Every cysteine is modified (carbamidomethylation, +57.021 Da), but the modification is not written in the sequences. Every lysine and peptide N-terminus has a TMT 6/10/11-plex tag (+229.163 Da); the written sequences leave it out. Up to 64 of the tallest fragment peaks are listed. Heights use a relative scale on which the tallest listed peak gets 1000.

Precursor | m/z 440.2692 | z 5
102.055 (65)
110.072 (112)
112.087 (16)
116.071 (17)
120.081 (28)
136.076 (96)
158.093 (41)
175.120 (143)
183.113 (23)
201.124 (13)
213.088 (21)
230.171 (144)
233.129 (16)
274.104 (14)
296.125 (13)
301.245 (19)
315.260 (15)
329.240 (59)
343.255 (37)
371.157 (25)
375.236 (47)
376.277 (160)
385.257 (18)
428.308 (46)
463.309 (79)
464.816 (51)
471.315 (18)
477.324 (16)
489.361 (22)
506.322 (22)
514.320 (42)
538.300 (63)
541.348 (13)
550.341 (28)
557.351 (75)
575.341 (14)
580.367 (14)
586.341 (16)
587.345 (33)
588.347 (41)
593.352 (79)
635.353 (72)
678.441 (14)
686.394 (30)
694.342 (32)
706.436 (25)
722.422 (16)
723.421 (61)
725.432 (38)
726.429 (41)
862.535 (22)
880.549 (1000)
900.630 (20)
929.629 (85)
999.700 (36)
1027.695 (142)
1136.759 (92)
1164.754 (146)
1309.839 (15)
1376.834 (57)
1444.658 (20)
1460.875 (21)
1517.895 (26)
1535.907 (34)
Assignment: VLKQ[+0.9840]VHPDTGISSK
Estimated confidence: 98%
Next best: none in contention
PTMs: deamidation on Q4; Calculated mass: 2196.3087 Da; Bond coverage: 8 of 13; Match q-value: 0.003; Residues the ladder does not order: L2-Q4, P7-D8, T9-I11
Matched peaks: 110.072 -> H immonium | 230.171 -> whole tag | 274.104 -> internal DTG | 301.245 -> a1 | 329.240 -> b1 | 371.157 -> internal PDTG | 376.277 -> y1 | 463.309 -> y2 | 464.816 -> b4++ | 550.341 -> y3 | 635.353 -> y10++ | 999.700 -> a5 | 1027.695 -> b5 | 1136.759 -> a6 | 1164.754 -> b6 | 1376.834 -> b8

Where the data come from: The sample originates from Homo sapiens. Recorded for this sample: strain: iPSC line with NKX2-1 GFP and SFTPC tdTomato reporters; material: iPSC-derived alveolar epithelial type 2 cells; genotype: doxycycline-inducible KRAS G12D in AAVS1; extract: whole proteome; tmt mix: doxycycline vs vehicle. Digestion protease: trypsin. The data come from Q Exactive HF-X. Fragment peaks have been charge-reduced to 1+ wherever their charge could be determined.